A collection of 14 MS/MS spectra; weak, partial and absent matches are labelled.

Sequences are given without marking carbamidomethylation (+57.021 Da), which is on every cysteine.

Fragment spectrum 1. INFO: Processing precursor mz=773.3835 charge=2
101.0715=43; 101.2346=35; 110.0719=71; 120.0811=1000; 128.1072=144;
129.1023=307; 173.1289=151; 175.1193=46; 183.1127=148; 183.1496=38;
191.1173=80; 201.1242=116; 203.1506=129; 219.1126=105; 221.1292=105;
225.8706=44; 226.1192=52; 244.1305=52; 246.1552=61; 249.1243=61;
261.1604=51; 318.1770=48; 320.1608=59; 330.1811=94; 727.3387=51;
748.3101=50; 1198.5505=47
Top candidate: no peptide assigned

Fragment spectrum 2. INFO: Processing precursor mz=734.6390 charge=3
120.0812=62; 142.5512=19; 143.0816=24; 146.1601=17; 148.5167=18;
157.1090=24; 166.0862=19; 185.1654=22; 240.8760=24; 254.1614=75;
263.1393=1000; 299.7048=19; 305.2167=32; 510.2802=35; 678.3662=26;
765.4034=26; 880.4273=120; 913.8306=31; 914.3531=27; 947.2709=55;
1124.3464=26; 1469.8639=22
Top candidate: no confident match

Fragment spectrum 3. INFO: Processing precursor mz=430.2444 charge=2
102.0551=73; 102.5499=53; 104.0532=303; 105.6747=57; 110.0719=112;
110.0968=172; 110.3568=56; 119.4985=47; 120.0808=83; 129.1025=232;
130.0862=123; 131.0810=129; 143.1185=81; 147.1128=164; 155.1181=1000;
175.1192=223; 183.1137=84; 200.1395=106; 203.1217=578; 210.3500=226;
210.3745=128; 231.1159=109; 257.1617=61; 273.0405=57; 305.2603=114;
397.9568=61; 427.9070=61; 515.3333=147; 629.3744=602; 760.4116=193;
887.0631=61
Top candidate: VMNLNIR [medium, 80%]
Identified fragments: immonium M at 104.0532; y1+ at 175.1192; a2+ at 203.1217; b2+ at 231.1159; y4+ at 515.3333; y5+ at 629.3744; y6+ at 760.4116

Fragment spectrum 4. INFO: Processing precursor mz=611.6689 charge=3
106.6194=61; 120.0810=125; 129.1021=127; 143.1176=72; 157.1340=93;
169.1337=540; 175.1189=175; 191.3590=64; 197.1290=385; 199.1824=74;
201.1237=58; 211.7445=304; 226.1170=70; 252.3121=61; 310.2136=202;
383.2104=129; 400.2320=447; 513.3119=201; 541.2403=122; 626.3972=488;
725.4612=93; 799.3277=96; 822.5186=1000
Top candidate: no confident match

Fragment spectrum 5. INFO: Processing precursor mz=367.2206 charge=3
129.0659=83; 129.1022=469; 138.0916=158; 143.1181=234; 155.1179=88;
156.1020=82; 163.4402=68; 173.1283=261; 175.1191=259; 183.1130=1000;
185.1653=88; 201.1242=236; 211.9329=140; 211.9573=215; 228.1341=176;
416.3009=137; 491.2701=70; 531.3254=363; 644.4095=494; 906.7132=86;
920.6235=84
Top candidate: QVVELVKER [fairly high, 90%]
Modifications: none
Theoretical neutral mass: 1098.6397 Da
Identified fragments: y1+ at 175.1191; b2+ at 228.1341; y4+ at 531.3254; y5+ at 644.4095

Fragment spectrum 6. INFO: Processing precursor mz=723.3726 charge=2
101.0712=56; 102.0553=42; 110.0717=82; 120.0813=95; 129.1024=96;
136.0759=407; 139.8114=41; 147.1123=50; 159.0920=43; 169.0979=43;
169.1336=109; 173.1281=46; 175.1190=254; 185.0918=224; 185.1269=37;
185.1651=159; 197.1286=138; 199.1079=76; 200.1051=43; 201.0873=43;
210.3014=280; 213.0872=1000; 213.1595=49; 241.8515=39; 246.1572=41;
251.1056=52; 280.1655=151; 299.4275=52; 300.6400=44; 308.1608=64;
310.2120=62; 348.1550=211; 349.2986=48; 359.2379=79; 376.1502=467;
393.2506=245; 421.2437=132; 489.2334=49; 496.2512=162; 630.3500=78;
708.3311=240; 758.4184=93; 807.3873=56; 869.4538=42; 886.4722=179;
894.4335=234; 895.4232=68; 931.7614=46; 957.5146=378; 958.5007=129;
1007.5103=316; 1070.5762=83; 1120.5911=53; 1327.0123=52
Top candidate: none found

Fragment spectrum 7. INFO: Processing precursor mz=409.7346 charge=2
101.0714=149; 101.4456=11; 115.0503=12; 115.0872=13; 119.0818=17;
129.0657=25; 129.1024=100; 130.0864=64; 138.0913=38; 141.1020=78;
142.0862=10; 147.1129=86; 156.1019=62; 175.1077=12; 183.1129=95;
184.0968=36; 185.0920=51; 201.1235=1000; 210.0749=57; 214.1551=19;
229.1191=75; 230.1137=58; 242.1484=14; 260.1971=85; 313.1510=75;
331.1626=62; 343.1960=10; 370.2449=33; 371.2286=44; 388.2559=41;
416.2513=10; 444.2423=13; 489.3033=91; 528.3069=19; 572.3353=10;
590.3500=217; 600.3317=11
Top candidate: DLTTQLK [fairly high, 90%]
Modifications: none
Theoretical neutral mass: 817.4545 Da
Identified fragments: immonium Q at 101.0714; y1-H2O+ at 129.1024; y1-NH3+ at 130.0864; y1+ at 147.1129; a2+ at 201.1235; internal-QL-CO at 214.1551; b2+ at 229.1191; internal-TQ at 230.1137; internal-QL at 242.1484; y2+ at 260.1971; internal-TTQ-H2O at 313.1510; internal-TTQ at 331.1626; internal-TQL at 343.1960; y3-H2O+ at 370.2449; y3-NH3+ at 371.2286; y3+ at 388.2559; internal-LTTQ at 444.2423; y4+ at 489.3033; y5-H2O+ at 572.3353; y5+ at 590.3500

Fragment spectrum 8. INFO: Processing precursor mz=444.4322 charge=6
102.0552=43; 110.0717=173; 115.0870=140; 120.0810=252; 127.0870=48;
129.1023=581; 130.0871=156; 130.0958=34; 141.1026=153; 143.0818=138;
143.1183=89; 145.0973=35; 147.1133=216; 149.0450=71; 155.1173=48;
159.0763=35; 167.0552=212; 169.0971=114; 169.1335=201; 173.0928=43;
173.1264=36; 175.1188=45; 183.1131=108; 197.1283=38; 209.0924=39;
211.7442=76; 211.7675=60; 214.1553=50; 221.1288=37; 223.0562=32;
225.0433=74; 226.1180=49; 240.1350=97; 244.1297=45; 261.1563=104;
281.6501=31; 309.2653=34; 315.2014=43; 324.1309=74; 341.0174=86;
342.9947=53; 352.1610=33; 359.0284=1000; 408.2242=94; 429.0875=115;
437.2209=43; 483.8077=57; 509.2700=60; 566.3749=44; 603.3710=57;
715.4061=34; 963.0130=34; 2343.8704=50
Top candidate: no reliable match

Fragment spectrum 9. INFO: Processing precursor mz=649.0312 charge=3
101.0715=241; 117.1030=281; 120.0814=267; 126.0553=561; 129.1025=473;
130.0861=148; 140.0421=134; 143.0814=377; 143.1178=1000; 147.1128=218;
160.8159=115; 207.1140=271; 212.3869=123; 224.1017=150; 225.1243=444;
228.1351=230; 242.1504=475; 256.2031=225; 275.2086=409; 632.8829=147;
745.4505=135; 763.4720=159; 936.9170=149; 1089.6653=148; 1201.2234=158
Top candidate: no confident match

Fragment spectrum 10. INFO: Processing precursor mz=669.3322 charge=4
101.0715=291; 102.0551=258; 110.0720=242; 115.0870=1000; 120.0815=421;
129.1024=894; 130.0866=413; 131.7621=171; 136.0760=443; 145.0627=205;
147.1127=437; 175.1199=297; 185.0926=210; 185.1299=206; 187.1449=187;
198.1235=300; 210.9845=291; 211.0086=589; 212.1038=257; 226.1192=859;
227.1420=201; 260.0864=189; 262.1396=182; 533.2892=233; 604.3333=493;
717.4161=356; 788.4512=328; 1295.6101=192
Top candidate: AREFEADRGGAEISGDPQALASALDK [low, 60%]
Identified fragments: immonium Q at 101.0715; immonium E at 102.0551; immonium F at 120.0815; y1-H2O+ at 129.1024; y1-NH3+ at 130.0866; y1+ at 147.1127; internal-SGD at 260.0864; y2+ at 262.1396; y5+ at 533.2892; y6+ at 604.3333; y7+ at 717.4161; y8+ at 788.4512

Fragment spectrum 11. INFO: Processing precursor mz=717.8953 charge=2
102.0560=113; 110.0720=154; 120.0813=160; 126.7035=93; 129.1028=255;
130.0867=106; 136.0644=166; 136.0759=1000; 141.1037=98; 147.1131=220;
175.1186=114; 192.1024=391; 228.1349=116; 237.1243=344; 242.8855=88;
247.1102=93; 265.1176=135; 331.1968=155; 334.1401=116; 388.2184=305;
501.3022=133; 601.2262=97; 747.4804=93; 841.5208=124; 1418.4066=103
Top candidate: YTSEINIIIGPSK [high, 98%]
Modifications: none
Theoretical neutral mass: 1433.7766 Da
Identified fragments: immonium E at 102.0560; y1-H2O+ at 129.1028; y1-NH3+ at 130.0867; immonium Y at 136.0759; y1+ at 147.1131; internal-IN at 228.1349; a2+ at 237.1243; b2-H2O+ at 247.1102; b2+ at 265.1176; y3+ at 331.1968; b3-H2O+ at 334.1401; y4+ at 388.2184; y5+ at 501.3022; y8+ at 841.5208

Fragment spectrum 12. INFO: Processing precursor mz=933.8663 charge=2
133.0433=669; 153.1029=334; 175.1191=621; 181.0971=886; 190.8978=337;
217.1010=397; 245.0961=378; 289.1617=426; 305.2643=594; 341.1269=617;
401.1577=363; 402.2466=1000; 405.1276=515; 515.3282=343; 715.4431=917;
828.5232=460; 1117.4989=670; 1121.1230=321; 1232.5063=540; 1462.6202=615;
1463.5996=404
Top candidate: no reliable match

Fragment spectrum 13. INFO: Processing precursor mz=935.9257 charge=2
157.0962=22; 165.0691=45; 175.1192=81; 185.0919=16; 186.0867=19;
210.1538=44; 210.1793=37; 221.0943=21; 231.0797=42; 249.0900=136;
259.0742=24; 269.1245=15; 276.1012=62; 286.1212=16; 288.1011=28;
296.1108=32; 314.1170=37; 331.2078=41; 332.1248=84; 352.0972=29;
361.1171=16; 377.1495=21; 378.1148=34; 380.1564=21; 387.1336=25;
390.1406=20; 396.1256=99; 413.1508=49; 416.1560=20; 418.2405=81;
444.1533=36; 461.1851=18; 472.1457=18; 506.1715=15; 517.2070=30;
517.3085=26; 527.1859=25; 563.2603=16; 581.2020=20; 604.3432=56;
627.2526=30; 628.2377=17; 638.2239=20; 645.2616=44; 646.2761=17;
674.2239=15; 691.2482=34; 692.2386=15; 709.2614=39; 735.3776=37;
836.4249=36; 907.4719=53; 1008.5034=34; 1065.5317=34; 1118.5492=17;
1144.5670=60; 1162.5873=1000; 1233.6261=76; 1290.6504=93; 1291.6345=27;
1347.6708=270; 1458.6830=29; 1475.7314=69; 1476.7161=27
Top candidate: M(+15.99)TM(+15.99)QGGAPGTATMSVSGVR [high, 99%]
Modifications: oxidation on M1 and oxidation on M3
Theoretical neutral mass: 1869.8383 Da
Identified fragments: internal-GV at 157.0962; y1+ at 175.1192; b2-CH4SO+ at 185.0919; internal-QG at 186.0867; a2+ at 221.0943; b2-H2O+ at 231.0797; b2+ at 249.0900; internal-M(+15.99)Q at 276.1012; y3+ at 331.2078; b3-CH4SO+ at 332.1248; internal-TM(+15.99)Q at 377.1495; b3-H2O+ at 378.1148; internal-M(+15.99)QGG at 390.1406; b3+ at 396.1256; y4+ at 418.2405; b4-H2O+ at 506.1715; b5-CH4SO+ at 517.2070; y5+ at 517.3085; b5+ at 581.2020; y6+ at 604.3432; b6+ at 638.2239; b7-CH4SO+ at 645.2616; b7-H2O+ at 691.2482; b7-NH3+ at 692.2386; b7+ at 709.2614; y7+ at 735.3776; y8+ at 836.4249; y9+ at 907.4719; y10+ at 1008.5034; y11+ at 1065.5317; y12-H2O+ at 1144.5670; y12+ at 1162.5873; y13+ at 1233.6261; y14+ at 1290.6504; y15+ at 1347.6708; y16-NH3+ at 1458.6830; y16+ at 1475.7314

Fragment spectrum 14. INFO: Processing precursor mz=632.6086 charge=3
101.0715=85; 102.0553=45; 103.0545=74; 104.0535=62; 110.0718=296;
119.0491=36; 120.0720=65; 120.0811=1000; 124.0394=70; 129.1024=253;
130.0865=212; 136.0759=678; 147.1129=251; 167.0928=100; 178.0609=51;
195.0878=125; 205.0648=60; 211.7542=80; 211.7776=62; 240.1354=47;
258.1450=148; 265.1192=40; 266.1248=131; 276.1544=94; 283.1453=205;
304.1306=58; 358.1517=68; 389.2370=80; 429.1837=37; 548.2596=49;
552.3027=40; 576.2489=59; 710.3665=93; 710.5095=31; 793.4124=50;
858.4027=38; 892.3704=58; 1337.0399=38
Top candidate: FYGHAMQGM(+15.99)M(+15.99)GTYLEK [medium, 70%] or FYGHAM(+15.99)QGM(+15.99)MGTYLEK [very low, 10%] or FYGHAM(+15.99)QGMM(+15.99)GTYLEK [very low, 10%]
Positional isomers that this scan does not fully resolve.
Identified fragments (best match): immonium Q at 101.0715; immonium E at 102.0553; immonium M at 104.0535; immonium H at 110.0718; immonium F at 120.0811; y1-H2O+ at 129.1024; y1-NH3+ at 130.0865; immonium Y at 136.0759; y1+ at 147.1129; internal-GH-CO at 167.0928; internal-GH at 195.0878; internal-GM(+15.99) at 205.0648; y2-H2O+ at 258.1450; internal-GHA at 266.1248; y2+ at 276.1544; a2+ at 283.1453; internal-YGH at 358.1517; y3+ at 389.2370; internal-YGHA at 429.1837; a5+ at 548.2596; y4+ at 552.3027; b5+ at 576.2489; y6+ at 710.3665; b8+ at 892.3704

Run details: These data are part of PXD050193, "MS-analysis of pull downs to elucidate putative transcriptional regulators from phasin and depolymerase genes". Source species: Cupriavidus necator H16. Promoter pull-down assays with crude protein extracts of a Ralstonia eutropha (Cupriavidus necator) H16-derived PHA copolymer-producing strain were used to find putative transcriptional regulators of the phasin gene phaP1 and the depolymerase genes phaZ3 and phaZ5. Extracts came from the growth phase (24 h, basal PHA) and the PHA-accumulation phase (72 h) on canola oil. Biotinylated promoter DNA on streptavidin magnetic beads pulled down proteins from French-press lysates. Eluates were separated by SDS-PAGE, then in-gel reduced, alkylated and trypsin-digested, and desalted on C18 StageTips. Analysis used a 50 cm C18 nanoLC column on a Q Exactive HF, DDA top10 HCD. Cleaved with trypsin. Analysis was carried out on Q Exactive HF. Charge deconvolution was applied to those fragments whose charge was readable.